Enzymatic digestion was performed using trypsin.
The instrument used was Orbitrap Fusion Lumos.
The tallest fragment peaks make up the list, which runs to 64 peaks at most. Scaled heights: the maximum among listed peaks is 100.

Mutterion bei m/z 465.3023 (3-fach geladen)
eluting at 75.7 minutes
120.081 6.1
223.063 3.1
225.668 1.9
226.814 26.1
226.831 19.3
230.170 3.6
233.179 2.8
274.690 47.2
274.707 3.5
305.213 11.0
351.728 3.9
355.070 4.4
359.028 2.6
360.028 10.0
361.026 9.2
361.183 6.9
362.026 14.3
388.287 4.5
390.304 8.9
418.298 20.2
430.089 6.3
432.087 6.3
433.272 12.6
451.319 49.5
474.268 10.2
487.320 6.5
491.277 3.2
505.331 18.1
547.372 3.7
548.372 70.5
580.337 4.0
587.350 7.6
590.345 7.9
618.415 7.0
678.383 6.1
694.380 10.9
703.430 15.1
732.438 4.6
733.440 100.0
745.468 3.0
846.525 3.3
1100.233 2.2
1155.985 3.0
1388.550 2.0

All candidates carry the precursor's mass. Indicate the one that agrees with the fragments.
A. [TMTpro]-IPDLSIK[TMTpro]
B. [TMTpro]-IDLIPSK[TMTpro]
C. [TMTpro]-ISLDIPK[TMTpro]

Option C: [TMTpro]-ISLDIPK[TMTpro].

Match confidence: very strong, 99%
Peak annotations:
274.690  y(2)^2
305.213  tag ion
390.304  a(1)
418.298  b(1)
451.319  y(1)
487.320  b(2)-18
505.331  b(2)
548.372  y(2)
618.415  b(3)
733.440  b(4)
846.525  b(5)